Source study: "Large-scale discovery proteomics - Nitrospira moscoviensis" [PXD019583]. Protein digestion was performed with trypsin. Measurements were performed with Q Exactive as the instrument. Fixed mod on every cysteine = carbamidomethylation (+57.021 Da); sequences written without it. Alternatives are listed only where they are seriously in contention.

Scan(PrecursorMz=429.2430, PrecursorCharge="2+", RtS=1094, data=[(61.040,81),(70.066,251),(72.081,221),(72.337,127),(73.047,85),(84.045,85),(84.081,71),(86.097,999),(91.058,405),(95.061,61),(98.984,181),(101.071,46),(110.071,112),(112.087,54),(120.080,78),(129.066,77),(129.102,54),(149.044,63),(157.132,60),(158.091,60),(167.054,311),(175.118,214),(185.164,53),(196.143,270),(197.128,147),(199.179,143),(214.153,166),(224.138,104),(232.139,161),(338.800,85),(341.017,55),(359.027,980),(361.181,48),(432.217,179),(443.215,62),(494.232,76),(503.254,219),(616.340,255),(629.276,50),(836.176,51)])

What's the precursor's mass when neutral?
Using (m/z − 1.00728) × 2, the mass is 856.471 Da.

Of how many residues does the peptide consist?
Peptide length = 8 residues.

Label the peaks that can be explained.
y1 at 175.118, y2 at 232.139, y3 at 361.181, y4 at 432.217, y5 at 503.254, y6 at 616.340, y1-NH3 at 158.091, b2-H2O at 224.138, a1 at 101.071, a2 at 214.153, imm(E-H2O) at 84.045, imm(L/I) at 86.097, imm(R-NH3) at 112.087

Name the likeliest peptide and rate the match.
{"QILAAEGR": "almost certain"}